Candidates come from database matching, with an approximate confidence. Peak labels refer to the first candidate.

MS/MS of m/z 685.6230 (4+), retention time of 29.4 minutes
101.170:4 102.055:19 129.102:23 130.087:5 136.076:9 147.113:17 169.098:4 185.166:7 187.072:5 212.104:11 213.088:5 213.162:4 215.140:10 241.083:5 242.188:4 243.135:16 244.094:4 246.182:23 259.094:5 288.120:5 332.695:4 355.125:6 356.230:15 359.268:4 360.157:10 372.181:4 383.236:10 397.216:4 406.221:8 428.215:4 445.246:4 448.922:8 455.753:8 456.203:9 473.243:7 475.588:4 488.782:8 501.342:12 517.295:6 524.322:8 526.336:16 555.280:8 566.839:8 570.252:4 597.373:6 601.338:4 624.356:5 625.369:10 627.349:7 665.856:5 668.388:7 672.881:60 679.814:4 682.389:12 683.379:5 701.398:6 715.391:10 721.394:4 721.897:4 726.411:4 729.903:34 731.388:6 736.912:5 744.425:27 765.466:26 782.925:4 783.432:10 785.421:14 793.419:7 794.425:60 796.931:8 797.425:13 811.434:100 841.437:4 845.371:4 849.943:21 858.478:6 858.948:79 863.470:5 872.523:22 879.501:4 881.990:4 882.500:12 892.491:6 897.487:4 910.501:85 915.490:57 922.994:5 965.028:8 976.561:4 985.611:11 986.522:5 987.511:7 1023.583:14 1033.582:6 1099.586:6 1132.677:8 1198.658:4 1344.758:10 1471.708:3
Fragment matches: immonium E 102.055, y1-H2O 129.102, y1-NH3 130.087, y1 147.113, int PA 169.098, int VL-CO 185.166, int GE 187.072, int NP 212.104, int PD 213.088, int VL 213.162, int LE-CO 215.140, int EE-H2O 241.083, b2 242.188, int LE 243.135, int EN 244.094, y2 246.182, int EE 259.094, int TGE 288.120, b7-H2O++ 332.695, b3 356.230, y3 359.268, int PDF 360.157, b8-H2O++ 397.216, b8++ 406.221, y13+++ 448.922, b9++ 455.753, int PDFL 473.243, y5 501.342, b5 524.322, int PATGEV 555.280, y11++ 566.839, a6 597.373, int PDFLK 601.338, y12++ 624.356, b6 625.369, y13++ 672.881, b7 682.389, y14-NH3++ 721.394, y14-NH3++ iso1 721.897, y8-H2O 726.411, y14++ 729.903, y8 744.425, y15-H2O++ 785.421, b8-H2O 793.419, y15++ 794.425, b8 811.434, y16-H2O++ 849.943, y16++ 858.948, y9 872.523, b9-H2O 892.491, b9 910.501, y17++ 915.490, y18++ 965.028, y10 985.611, b10 1023.583, y11 1132.677, y13 1344.758
Proposed sequence: KLNPATGEVLEENPDFLKAGDAAIVK (prob. 99%)
Modified residues: none
Formula: C122H199N31O40
Calculated monoisotopic mass: 2738.4491 Da
Mass error: +5.0 ppm
Share of listed intensity explained: 77%
Bond coverage: 20 of 25
Source protein: Elongation factor 1-alpha (tuf, Q6LXI1)
Residues: 360-385
Observed mass: 2738.463 Da

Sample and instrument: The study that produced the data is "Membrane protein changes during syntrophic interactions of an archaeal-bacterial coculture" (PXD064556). Species in the dataset: Nitratidesulfovibrio vulgaris str. Hildenborough and Methanococcus maripaludis S2. Experimental condition: treatment: monoculture; material: whole cells; medium: CCMA medium, anaerobic, 37 °C; time: stationary phase. Digestion: trypsin. The peptide ions were fragmented by HCD; the mass spectrometer was Orbitrap Exploris 480.